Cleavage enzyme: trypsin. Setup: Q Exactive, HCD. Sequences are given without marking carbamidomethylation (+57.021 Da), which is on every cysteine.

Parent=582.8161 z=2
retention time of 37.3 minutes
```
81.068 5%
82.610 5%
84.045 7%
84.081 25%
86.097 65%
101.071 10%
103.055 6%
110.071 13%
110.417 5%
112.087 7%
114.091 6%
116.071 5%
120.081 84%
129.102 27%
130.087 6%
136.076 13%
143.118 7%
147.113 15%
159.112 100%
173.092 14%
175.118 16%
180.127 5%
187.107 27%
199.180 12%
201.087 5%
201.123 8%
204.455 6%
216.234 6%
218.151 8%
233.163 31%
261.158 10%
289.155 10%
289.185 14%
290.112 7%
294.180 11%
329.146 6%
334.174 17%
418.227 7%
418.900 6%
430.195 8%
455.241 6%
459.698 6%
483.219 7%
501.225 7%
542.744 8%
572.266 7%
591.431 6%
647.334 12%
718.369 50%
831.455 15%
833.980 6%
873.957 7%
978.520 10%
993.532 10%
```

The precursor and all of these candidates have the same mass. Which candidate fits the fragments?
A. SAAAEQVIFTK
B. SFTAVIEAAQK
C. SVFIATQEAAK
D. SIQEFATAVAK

The answer is C, SVFIATQEAAK. Matched b and y ions by option: 2 for A, 1 for B, 10 for C and 3 for D.

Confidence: 99%
Interpreted peaks:
mz,ion
147.113,y1
218.151,y2
289.185,y3
418.227,y4
647.334,y6
718.369,y7
831.455,y8
978.520,y9
187.107,b2
334.174,b3
129.102,y1-H2O
130.087,y1-NH3
201.123,y2-NH3
159.112,a2
173.092,AT internal
201.087,EA internal
233.163,FI-CO internal
261.158,FI internal
329.146,QEA internal
430.195,ATQE internal
84.045,imm. E-H2O
84.081,imm. K-NH3
86.097,imm. L/I
101.071,imm. Q
120.081,imm. F